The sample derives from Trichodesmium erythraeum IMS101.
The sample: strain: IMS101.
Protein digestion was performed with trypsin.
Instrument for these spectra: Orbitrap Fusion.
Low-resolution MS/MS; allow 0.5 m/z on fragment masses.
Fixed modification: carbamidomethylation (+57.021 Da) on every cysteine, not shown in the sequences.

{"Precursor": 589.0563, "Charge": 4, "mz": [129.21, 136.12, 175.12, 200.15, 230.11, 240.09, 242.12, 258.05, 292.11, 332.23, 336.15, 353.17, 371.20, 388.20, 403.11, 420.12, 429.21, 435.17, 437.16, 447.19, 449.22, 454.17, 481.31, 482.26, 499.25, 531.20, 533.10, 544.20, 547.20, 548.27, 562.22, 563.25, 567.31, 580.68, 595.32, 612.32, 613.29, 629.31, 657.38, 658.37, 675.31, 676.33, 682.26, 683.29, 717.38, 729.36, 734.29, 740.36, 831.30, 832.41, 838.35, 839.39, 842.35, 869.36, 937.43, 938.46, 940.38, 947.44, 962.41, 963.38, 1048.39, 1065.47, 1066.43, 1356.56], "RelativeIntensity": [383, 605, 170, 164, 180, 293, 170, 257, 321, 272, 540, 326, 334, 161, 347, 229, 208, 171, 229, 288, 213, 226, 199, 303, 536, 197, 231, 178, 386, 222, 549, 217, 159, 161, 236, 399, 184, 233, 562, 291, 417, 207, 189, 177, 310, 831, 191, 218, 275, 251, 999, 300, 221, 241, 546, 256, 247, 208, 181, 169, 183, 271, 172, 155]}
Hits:
1) KLEQLQEQYQQVYLDDKGK 99%
Theoretical neutral mass: 2352.1961 Da | Intensity explained: 49% | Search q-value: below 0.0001 | Observed mass: 2352.196 Da | Residues the ladder does not order: K1-L2, G18-K19
Fragment annotation:
- 136.12: imm. Y
- 242.12: b2
- 332.23: y3
- 353.17: b3-H2O
- 371.20: b3
- 429.21: y4-H2O
- 435.17: b7++
- 447.19: y4
- 481.31: b4-H2O
- 499.25: b4
- 544.20: y5-H2O
- 562.22: y5
- 563.25: y5 isotope
- 580.68: b9++
- 595.32: b5-NH3
- 612.32: b5
- 613.29: b5 isotope
- 675.31: y6
- 676.33: y6 isotope
- 717.38: b17+++
- 740.36: b6
- 838.35: y7
- 839.39: y7 isotope
- 869.36: b7
- 937.43: y8
- 938.46: y8 isotope
- 1065.47: y9
- 1066.43: y9 isotope
- 1356.56: y11